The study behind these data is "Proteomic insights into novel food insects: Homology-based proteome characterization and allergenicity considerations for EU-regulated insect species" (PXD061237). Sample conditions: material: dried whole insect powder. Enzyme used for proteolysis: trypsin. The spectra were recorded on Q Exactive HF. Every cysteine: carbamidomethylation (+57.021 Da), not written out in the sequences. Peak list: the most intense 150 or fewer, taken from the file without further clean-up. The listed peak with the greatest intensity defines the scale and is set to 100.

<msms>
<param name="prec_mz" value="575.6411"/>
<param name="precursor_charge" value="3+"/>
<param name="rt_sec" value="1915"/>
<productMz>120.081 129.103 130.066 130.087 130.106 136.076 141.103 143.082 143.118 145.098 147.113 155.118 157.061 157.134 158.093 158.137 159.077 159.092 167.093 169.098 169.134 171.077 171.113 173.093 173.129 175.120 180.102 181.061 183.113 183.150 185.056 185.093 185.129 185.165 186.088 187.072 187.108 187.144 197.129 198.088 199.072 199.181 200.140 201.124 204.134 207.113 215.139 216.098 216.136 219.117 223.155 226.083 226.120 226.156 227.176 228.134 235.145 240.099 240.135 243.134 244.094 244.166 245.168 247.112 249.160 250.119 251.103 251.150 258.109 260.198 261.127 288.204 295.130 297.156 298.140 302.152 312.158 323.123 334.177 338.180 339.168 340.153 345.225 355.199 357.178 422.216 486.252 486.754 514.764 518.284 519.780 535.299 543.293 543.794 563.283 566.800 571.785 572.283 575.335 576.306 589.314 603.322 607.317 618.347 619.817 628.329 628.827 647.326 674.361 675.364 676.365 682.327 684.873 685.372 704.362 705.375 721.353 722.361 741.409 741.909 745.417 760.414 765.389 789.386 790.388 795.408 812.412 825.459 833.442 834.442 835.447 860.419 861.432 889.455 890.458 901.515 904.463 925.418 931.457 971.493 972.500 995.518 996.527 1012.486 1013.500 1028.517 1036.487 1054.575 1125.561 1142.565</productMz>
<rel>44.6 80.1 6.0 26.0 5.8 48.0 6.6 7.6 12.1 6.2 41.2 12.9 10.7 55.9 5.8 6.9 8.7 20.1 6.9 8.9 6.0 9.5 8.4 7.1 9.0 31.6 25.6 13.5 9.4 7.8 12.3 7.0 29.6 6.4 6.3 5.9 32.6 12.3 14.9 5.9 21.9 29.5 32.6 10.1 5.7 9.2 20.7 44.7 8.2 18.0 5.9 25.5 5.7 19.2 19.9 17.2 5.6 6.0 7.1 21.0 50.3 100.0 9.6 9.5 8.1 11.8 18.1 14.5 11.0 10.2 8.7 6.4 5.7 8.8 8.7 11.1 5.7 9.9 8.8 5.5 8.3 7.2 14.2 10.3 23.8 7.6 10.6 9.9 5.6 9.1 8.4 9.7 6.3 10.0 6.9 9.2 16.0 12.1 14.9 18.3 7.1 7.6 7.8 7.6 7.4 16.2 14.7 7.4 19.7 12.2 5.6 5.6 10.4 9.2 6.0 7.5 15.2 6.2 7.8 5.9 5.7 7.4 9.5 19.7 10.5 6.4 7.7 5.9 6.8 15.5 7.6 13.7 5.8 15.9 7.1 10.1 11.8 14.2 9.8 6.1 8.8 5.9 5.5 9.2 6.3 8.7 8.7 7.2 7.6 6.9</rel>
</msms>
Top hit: NELLLNGHLNYAEPK (confident, 99%)
Monoisotopic mass: 1723.8893 Da
Precursor mass error: +7.0 ppm
Bonds covered: 11 of 14
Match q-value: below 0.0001
Protein match: Apolipophorins (Q9U943)
Precursor neutral mass: 1723.901 Da
Residues the ladder does not order: N1-E2, N10-A12
Assignments:
mz,ion
129.103,y1-H2O
130.087,y1-NH3
130.106,y1-H2O M+1
136.076,immonium Y
147.113,y1
187.108,y3 2+
216.098,a2
226.083,b2-H2O
226.156,y2-H2O
244.094,b2
244.166,y2
245.168,y2 M+1
298.140,AEP internal
339.168,b3-H2O
340.153,b3-NH3
355.199,y3-H2O
357.178,b3
422.216,LNGH internal
486.252,y8 2+
486.754,y8 2+ M+1
514.764,y9 2+
571.785,y10 2+
572.283,y10 2+ M+1
619.817,y11-NH3 2+
628.329,y11 2+
628.827,y11 2+ M+1
684.873,y12 2+
685.372,y12 2+ M+1
721.353,y6
722.361,y6 M+1
741.409,y13 2+
741.909,y13 2+ M+1
834.442,y7
835.447,y7 M+1
971.493,y8
1028.517,y9
1142.565,y10